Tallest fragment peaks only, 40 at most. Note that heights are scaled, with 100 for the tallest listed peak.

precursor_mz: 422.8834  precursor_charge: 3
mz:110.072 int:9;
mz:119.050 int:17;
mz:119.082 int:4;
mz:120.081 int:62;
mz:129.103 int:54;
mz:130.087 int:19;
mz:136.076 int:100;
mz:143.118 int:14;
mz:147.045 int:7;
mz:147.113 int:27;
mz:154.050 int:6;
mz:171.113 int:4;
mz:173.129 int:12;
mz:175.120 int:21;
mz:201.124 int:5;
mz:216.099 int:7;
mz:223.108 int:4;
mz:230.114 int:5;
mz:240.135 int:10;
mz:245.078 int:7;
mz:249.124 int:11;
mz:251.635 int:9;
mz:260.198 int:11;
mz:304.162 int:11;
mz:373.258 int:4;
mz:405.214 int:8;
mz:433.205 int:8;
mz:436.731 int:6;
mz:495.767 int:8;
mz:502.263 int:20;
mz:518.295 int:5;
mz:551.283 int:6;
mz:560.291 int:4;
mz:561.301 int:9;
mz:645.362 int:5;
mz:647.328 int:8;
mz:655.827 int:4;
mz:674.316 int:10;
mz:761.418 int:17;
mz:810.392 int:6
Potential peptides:
1. FETQSLKEER | 0.99
PTMs: none; Chemical formula: C54H87N15O20; Calculated monoisotopic mass: 1265.6252 Da; Mass error: +2.5 ppm; Matched intensity: 29%; Bonds covered: 7 of 9; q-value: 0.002; Order not shown by the fragments: T3-Q4, S5-L6
Annotation:
| m/z | ion |
|---|---|
| 120.081 | Imm-F |
| 175.120 | y(1) |
| 249.124 | a(2) |
| 304.162 | y(2) |
| 433.205 | y(3) |
| 436.731 | y(7)-NH3++ |
| 495.767 | y(8)++ |
| 551.283 | y(9)-H2O++ |
| 560.291 | y(9)++ |
| 561.301 | y(4) |
| 761.418 | y(6) |

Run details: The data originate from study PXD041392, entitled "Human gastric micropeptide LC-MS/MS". Species of origin: Homo sapiens. Digest: trypsin. For these measurements the instrument was Orbitrap Fusion Lumos and fragmentation was done by HCD.